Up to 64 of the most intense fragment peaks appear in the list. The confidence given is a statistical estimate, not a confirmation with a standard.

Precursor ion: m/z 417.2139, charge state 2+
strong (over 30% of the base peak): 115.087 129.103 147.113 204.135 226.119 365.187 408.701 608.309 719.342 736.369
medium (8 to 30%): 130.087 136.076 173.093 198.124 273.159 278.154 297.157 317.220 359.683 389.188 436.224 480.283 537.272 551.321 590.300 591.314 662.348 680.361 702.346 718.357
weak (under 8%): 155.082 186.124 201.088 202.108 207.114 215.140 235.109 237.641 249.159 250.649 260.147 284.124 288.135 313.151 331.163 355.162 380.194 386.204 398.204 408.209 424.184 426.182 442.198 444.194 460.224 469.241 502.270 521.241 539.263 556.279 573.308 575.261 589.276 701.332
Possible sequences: {"PQATASMK": 0.99}
Formula: C34H60N10O12S
Precursor mass error: +2.3 ppm
Intensity explained: 63%
Cleavages seen: 7 of 7
From protein: D-3-phosphoglycerate dehydrogenase (PHGDH, O43175)
Position in protein: 122-129
Species: Homo sapiens
Measured neutral mass: 832.413 Da
Assigned peaks: 608.309: y6; 226.119: b2; 736.369: y7; 719.342: y7-NH3; 129.103: y1-H2O; 408.701: precursor-NH3²⁺; 147.113: y1; 365.187: y3; 198.124: a2; 130.087: y1-NH3; 537.272: y5; 278.154: y2; 297.157: b3; 436.224: y4; 359.683: y7-H2O²⁺; 718.357: y7-H2O; 590.300: y6-H2O; 173.093: internal AT; 556.279: b6; 380.194: b4-H2O; 469.241: b5; 331.163: internal ATAS; 398.204: b4; 155.082: internal AT-H2O; 408.209: precursor-H2O²⁺

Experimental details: The sample analysed here came from Homo sapiens. MS/MS fragmentation: HCD.